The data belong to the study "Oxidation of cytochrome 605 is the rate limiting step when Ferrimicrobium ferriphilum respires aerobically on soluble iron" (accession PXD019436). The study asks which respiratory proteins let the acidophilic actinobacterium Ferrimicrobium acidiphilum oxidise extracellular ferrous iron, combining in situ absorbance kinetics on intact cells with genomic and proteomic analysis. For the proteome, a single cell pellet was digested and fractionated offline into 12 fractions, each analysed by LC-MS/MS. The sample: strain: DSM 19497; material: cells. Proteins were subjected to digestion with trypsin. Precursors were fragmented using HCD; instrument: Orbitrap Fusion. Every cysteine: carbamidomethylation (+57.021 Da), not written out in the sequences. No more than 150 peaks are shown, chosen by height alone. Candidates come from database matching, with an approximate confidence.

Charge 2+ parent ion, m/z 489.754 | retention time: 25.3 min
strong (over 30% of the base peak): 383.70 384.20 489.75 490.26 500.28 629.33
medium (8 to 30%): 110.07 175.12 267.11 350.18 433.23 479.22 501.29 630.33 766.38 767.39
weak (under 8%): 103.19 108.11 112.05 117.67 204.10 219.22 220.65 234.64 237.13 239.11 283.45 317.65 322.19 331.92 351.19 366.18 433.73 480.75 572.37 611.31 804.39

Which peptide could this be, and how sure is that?
  (+42.01)-AVHEPLDR (prob. 0.99)

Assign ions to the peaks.
110.07  immonium H
175.12  y1
237.13  internal-VH
239.11  internal-HE-28
267.11  internal-HE
322.19  a3
350.18  b3
351.19  b3 isotope
383.70  y6^2+
384.20  y6^2+ isotope
433.23  y7^2+
433.73  y7^2+ isotope
479.22  b4
480.75  precursor-18^2+
489.75  precursor^2+
490.26  precursor^2+ isotope
500.28  y4
501.29  y4 isotope
611.31  y5-18
629.33  y5
630.33  y5 isotope
766.38  y6
767.39  y6 isotope
804.39  b7

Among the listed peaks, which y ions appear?
y1, y4, y5, y6 and y7.

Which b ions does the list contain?
b3, b4 and b7.